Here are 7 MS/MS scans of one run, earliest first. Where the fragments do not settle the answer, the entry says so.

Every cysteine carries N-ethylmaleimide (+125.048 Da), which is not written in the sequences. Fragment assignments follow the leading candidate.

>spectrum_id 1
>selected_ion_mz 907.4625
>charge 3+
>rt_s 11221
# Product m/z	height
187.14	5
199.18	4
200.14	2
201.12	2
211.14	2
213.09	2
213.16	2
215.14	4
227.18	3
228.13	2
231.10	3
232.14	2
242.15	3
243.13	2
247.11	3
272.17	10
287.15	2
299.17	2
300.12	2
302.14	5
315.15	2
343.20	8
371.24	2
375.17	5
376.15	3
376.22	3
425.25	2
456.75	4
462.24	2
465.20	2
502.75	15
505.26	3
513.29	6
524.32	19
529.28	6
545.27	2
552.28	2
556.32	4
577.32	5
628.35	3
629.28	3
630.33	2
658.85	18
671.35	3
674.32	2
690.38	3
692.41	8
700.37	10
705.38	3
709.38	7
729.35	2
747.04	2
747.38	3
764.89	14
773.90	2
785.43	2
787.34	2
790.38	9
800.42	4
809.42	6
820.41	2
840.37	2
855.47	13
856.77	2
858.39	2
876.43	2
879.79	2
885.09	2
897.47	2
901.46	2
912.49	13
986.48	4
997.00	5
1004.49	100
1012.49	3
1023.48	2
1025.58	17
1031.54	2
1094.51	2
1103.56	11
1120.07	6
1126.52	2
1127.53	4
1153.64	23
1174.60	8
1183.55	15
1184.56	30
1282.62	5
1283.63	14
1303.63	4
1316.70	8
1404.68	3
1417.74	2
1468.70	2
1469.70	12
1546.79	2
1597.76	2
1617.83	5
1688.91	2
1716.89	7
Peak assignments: y4 at 376.22; y5 +E at 505.26; y7 +SL at 705.38; y8 +D at 820.41; y10 +PS at 1004.49; y10^2 at 502.75; y11 +V at 1103.56; y11^2 at 552.28; y12 +A at 1174.60; y13 +E at 1303.63; y14 +T at 1404.68; b3 +(+26.02)-RLE at 425.25; b4 +V at 524.32; b6 +PA at 692.41; b7 +Y at 855.47; b8 +G at 912.49; b8^2 at 456.75; b9 +L at 1025.58; b9^2 at 513.29; b10 +Q at 1153.64; b10^2 at 577.32; b11 +Y at 1316.70; b11^2 at 658.85; b12 +T at 1417.74; b12^2 at 709.38; b13 +E at 1546.79; b13^2 at 773.90; b14 +A at 1617.83; b14^2 at 809.42; b15 +V at 1716.89; y2-18 at 200.14; y2-17 at 201.12; y10-18 at 986.48; b12-18^2 at 700.37; b13-18^2 at 764.89; b14-18^2 at 800.42; a15 at 1688.91; precursor-18^3 at 901.46; int. TE-18 at 213.09; int. LE-28 at 215.14; int. TE at 231.10; int. LQ at 242.15; int. LE at 243.13; int. GLQ at 299.17; int. PSD at 300.12; int. TEA at 302.14; int. YGLQ at 462.24; int. YTEA at 465.20; int. PSDSLE at 629.28; int. PAYGLQ at 630.33
Best match: (+26.02)-RLEVPAYGLQYTEAVPSDSLESAAK
P(correct): 50%

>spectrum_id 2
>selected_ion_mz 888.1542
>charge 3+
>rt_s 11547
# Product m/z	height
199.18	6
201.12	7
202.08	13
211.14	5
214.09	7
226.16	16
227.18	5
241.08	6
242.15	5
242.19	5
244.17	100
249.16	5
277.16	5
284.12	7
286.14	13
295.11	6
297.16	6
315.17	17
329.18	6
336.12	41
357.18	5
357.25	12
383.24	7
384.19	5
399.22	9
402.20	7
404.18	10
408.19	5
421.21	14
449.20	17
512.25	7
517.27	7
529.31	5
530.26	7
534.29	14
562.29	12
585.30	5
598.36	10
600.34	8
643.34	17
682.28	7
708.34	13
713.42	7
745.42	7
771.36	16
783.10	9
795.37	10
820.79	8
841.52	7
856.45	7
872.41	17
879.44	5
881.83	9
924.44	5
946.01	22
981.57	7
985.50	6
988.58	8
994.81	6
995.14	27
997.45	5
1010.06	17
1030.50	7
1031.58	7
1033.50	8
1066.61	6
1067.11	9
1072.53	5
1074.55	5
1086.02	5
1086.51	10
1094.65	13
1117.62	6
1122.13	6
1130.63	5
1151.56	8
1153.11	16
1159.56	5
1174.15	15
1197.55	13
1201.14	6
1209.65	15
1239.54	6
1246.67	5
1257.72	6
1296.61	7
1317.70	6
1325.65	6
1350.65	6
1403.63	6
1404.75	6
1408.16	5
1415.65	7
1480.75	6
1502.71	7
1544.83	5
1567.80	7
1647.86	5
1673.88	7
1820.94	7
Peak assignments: y2 +PK at 244.17; y3 +I at 357.25; y5 +NE at 600.34; y6 +I at 713.42; y7 +K at 841.52; y8 +F at 988.58; y9 +E at 1117.62; y10 +E at 1246.67; y11 +A at 1317.70; y13 +YS at 1567.80; y16^2 +PII at 946.01; y17^2 +K at 1010.06; y18^2 +I at 1066.61; y19^2 +Q at 1130.63; y20^2 +S at 1174.15; y20^3 at 783.10; y21^3 +L at 820.79; b2 +NS at 202.08; b3 +L at 315.17; b4 +S at 402.20; b5 +Q at 530.26; b6 +I at 643.34; b9 +KPI at 981.57; b10 +I at 1094.65; b11 +Y at 1257.72; b14 +SAE at 1544.83; b15 +E at 1673.88; b16 +F at 1820.94; b20^2 at 1153.11; b21^2 +I at 1209.65; y2-18 at 226.16; y19-17^2 at 1122.13; b3-18 at 297.16; b4-18 at 384.19; b5-18 at 512.25; b21-17^2 at 1201.14; precursor-18^3 at 881.83; int. II-28 at 199.18; int. SL at 201.12; int. PI at 211.14; int. II at 227.18; int. QI at 242.15; int. IK at 242.19; int. IY-28 at 249.16; int. IY at 277.16; int. LSQ at 329.18; int. INE at 357.18; y18^2+i at 1067.11
Best match: NSLSQIKPIIYSAEEFKINEIPK selected as M+1
P(correct): 99%

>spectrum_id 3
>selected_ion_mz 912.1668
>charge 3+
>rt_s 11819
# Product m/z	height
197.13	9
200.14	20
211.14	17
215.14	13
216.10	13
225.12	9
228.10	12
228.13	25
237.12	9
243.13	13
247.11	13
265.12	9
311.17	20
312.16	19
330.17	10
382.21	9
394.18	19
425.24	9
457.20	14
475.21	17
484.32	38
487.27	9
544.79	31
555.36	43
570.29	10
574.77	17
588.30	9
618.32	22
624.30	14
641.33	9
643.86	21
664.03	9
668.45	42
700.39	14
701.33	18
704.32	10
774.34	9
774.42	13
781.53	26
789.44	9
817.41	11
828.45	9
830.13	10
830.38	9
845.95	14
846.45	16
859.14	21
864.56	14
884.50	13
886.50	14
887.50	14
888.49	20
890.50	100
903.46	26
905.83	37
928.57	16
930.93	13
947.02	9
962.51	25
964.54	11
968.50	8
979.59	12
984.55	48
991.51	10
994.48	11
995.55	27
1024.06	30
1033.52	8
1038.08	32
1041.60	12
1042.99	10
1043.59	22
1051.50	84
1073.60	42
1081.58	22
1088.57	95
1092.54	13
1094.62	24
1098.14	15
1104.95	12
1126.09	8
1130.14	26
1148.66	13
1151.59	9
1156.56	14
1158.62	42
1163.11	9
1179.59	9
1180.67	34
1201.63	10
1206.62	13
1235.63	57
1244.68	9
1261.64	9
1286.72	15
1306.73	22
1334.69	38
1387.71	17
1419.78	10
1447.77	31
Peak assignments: y4 at 484.32; y5 +A at 555.36; y6 +L at 668.45; y7 +L at 781.53; y8 +M(+15.99) at 928.57; y9 +D at 1043.59; y10 +D at 1158.62; y11 +K at 1286.72; y11^2 at 643.86; y15^2 at 886.50; y16^2 +R at 964.54; y17^2 +F at 1038.08; y18^2 +A at 1073.60; y19^2 +L at 1130.14; y20^2 +T at 1180.67; y21^2 +Q at 1244.68; y21^3 at 830.13; y22^3 +S at 859.14; b5 at 475.21; b6 +L at 588.30; b9 +AFR at 962.51; b11 +PF at 1206.62; b12 +Q at 1334.69; b13 +I at 1447.77; b15^2 +KD at 845.95; b16^2 +D at 903.46; b18^2 +M(+15.99)L at 1033.52; y8-64 at 864.56; y9-64 at 979.59; y10-64 at 1094.62; y18-64^2 at 1041.60; y19-64^2 at 1098.14; y20-64^2 at 1148.66; b3-18 at 228.10; b5-18 at 457.20; b6-18 at 570.29; b7-18 at 641.33; a13 at 1419.78; precursor-64^3 at 890.50; precursor-18^3 at 905.83; b15^2+i at 846.45
Best match: ASSQTLAFRPFQIKDDM(+15.99)LLAPIVR selected as M+1
P(correct): 99%

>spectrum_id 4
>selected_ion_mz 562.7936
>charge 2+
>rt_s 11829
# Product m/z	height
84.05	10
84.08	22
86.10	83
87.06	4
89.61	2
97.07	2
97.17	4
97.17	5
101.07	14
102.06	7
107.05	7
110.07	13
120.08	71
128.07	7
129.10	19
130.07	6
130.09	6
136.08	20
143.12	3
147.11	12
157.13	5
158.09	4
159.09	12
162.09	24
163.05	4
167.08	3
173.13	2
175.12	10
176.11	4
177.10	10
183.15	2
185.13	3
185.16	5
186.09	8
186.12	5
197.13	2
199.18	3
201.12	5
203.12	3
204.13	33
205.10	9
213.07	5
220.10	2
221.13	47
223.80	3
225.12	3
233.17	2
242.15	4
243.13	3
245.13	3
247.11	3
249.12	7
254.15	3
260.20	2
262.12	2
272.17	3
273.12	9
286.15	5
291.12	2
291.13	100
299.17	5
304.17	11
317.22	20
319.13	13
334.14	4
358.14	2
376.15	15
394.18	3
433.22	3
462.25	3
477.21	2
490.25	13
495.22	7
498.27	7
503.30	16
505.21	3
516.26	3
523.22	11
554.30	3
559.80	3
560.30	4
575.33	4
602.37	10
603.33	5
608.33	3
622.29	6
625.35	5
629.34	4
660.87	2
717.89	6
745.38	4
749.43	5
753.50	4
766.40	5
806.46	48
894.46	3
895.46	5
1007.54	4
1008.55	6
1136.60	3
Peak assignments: y1 +K at 147.11; y2 +G at 204.13; y3 +I at 317.22; y4 +W at 503.30; y5 +V at 602.37; y6 +F at 749.43; y7 +G at 806.46; b2 +(+26.02)-EY at 319.13; b3 +G at 376.15; b4 +F at 523.22; b5 +V at 622.29; y1-18 at 129.10; y1-17 at 130.09; y2-18 at 186.12; b3-18 at 358.14; b4-18 at 505.21; a1 at 128.07; a2 at 291.13; a4 at 495.22; int. GF-28 at 177.10; int. GF at 205.10; int. VW at 286.15; int. GFV at 304.17; int. FVW at 433.22; int. GFVW at 490.25; E-18 immonium at 84.05; K-17 immonium at 84.08; L/I immonium at 86.10; E immonium at 102.06; F immonium at 120.08; Y immonium at 136.08; W immonium at 159.09
Best match: (+26.02)-EYGFVWIGK
P(correct): 85%

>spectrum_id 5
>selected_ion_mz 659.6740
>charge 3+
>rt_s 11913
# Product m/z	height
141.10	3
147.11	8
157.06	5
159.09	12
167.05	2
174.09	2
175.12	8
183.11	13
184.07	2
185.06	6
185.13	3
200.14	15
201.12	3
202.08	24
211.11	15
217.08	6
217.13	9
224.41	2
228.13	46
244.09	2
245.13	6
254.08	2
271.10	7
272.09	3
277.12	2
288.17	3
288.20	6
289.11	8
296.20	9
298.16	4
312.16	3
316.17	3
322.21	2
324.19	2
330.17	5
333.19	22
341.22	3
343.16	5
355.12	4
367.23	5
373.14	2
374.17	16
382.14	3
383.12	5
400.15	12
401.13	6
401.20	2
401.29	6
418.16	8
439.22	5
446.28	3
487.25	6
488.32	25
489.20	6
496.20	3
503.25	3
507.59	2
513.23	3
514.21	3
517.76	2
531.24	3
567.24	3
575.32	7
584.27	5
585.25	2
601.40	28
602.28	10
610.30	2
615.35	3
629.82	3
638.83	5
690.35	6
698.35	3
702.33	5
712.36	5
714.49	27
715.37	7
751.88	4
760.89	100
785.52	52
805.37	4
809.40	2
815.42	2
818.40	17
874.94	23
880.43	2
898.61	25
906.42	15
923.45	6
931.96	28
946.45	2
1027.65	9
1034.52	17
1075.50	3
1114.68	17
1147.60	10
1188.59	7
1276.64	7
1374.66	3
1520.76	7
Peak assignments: y1 +K at 147.11; y2 +W at 333.19; y3 +I at 446.28; y4 +E at 575.32; y5 +D at 690.35; y6 +D at 805.37; y7 +T at 906.42; y8 +K at 1034.52; y8^2 at 517.76; y9 +I at 1147.60; y10 +E at 1276.64; y10^2 at 638.83; y11^2 +F at 712.36; y12 +P at 1520.76; y12^2 at 760.89; y13^2 +D at 818.40; y14^2 +L at 874.94; y15^2 +N at 931.96; b2 +IN at 228.13; b3 +L at 341.22; y2-17 at 316.17; y10-18^2 at 629.82; y12-18^2 at 751.88; y13-18^2 at 809.40; y15-17^2 at 923.45; b2-17 at 211.11; b3-17 at 324.19; b4-17 at 439.22; a2 at 200.14; int. TD at 217.08; int. PF-28 at 217.13; int. PF at 245.13; int. FE at 277.12; int. NLD at 343.16; int. PFE at 374.17; int. PFEI at 487.25; int. DPFE at 489.20; int. PFEIK at 615.35; W immonium at 159.09
Best match: INLDPFEIKTDDEIWK selected as M+1
P(correct): 99%

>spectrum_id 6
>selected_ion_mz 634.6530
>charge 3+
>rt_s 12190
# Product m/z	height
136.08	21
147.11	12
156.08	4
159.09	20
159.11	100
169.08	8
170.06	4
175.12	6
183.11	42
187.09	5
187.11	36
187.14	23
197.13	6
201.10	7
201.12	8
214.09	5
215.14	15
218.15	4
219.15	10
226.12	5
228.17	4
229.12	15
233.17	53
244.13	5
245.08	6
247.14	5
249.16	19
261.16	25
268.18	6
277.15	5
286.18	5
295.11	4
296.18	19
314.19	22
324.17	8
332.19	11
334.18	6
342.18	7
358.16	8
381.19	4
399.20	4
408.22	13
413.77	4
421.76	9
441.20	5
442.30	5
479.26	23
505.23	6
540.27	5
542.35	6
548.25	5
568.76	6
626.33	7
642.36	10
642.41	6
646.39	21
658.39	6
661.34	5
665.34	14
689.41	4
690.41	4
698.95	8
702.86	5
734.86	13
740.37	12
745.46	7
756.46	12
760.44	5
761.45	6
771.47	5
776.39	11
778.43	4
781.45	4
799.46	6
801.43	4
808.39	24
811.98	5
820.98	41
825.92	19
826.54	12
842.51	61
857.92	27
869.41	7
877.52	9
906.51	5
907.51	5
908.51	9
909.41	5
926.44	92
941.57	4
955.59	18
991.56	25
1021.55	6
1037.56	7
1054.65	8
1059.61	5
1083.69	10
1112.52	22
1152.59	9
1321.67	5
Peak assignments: y1 +K at 147.11; y2 +N at 261.16; y3 +F at 408.22; y4 +A at 479.26; y5 +W at 665.34; y6 +I at 778.43; y7 +K at 906.51; y8 +D at 1021.55; y10 +NW at 1321.67; y10^2 at 661.34; y11^2 +M(+15.99) at 734.86; y12^2 +F at 808.39; y13^2 +V at 857.92; b2 +SV at 187.11; b3 +V at 286.18; y2-17 at 244.13; y11-64^2 at 702.86; y12-64^2 at 776.39; y13-64^2 at 825.92; b14-17^2 at 869.41; a2 at 159.11; W immonium at 159.09; y7+i at 907.51
Best match: SVVFM(+15.99)NWDKIWAFNK selected as M+1
P(correct): 99%

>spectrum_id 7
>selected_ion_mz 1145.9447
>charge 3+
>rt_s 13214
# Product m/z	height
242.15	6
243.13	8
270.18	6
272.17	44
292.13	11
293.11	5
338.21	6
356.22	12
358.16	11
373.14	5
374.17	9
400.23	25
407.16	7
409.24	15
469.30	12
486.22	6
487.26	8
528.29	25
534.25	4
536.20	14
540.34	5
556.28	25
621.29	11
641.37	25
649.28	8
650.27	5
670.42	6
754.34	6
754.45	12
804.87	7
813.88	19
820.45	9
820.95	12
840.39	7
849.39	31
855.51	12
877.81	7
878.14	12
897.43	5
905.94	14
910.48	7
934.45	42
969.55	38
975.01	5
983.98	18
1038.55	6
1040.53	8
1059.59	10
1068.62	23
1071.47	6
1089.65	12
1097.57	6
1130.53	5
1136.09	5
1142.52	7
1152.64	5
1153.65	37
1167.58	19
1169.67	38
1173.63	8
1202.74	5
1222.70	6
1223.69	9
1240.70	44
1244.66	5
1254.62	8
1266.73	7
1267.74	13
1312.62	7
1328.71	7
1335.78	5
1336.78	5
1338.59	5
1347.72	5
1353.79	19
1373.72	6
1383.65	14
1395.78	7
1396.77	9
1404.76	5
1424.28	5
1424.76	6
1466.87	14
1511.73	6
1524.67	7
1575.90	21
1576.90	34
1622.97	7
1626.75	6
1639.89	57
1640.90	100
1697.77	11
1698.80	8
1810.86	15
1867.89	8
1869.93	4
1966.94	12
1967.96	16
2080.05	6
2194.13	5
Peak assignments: y2 +PR at 272.17; y3 +Q at 400.23; y4 +Q at 528.29; y5 +L at 641.37; y6 +L at 754.45; y7 +T at 855.51; y8 +N at 969.55; y9 +V at 1068.62; y10 +T at 1169.67; y11 +A at 1240.70; y12 +L at 1353.79; y13 +L at 1466.87; y15 +GV at 1622.97; b2 +Q(+0.98)I at 243.13; b3 +L at 356.22; y10-17 at 1152.64; y11-18 at 1222.70; y11-17 at 1223.69; y12-18 at 1335.78; b3-18 at 338.21; b4-18 at 409.24; int. ALG at 242.15; int. LGV at 270.18; int. EQD at 373.14; y10-17+i at 1153.65; y12-18+i at 1336.78
Best match: Q(+0.98)ILAMPTRQESEQDALGVLLATVNTLLQQPR selected as M+1
P(correct): 75%
Other possibilities: QILAMPTRQESEQDALGVLLATVNTLLQQPR selected as M+2, probability 15%
A deamidated peptide is hard to tell from a heavier isotope of the unmodified one.

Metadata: Organism: Drosophila melanogaster. The sample: strain: S2R+; material: cells; genotype: control knockdown (lacZ dsRNA). Digestion was done with trypsin. Instrument: Q Exactive Plus; fragmentation: HCD.